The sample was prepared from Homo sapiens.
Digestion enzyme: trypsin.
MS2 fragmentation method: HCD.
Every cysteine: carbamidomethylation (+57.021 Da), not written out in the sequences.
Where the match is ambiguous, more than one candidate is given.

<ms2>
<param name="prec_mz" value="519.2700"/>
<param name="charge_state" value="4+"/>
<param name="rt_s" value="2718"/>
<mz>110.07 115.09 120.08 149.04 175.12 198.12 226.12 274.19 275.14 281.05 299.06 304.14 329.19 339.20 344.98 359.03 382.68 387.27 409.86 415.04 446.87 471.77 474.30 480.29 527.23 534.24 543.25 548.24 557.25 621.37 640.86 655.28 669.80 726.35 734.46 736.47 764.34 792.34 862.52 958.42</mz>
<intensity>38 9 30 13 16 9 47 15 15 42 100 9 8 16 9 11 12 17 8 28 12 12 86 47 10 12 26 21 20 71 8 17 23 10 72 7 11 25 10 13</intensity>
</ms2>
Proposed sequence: [Acetyl]-YVSHQHPSHPQLFSIVR
P(correct): 0.99
Close rivals: none found
Monoisotopic mass: 2073.0544 Da
Matched intensity: 51%
Bonds covered: 9 of 16
Source protein: Folliculin (FLCN, Q8NFG4)
Position in protein: 106-122
Taxon: Homo sapiens
Stretches of unproven order: Y1-H6, P7-H9
Ion assignments: 474.30 y4, 734.46 y6, 621.37 y5, 480.29 y8^2+, 226.12 PQ internal, 110.07 imm(H), 120.08 imm(F), 387.27 y3, 339.20 PQL internal, 175.12 y1, 274.19 y2, 471.77 y8-NH3^2+, 862.52 y7, 198.12 PQ-CO internal, 640.86 y11^2+